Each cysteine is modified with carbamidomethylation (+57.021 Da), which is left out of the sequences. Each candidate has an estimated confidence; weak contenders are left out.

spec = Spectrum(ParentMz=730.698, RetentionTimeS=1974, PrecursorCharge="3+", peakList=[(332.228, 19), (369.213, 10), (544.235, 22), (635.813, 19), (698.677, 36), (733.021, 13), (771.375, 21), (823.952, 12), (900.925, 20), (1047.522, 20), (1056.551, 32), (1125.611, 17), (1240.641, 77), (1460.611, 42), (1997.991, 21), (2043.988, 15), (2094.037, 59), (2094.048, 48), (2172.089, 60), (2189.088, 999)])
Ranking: {"WDEIKPQVHHVEFPDGKK at M+1": "less likely, 30%", "WDEIKPQ(+0.98)VHHVEFPDGKK": "less likely, 20%", "anything else": "about even, 50%"}
Either deamidation, or the instrument picked a heavier isotope.
Marked peaks, assuming the first:
ion	m/z
y3	332.228
b4	544.235
b10++	635.813
y9	1056.551

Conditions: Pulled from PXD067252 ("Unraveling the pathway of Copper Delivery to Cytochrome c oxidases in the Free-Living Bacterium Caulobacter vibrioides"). Sample species: Caulobacter vibrioides NA1000. Sample conditions: strain: NA1000; material: whole cells. Digested with trypsin. The mass spectrometer used for acquisition was timsTOF Pro.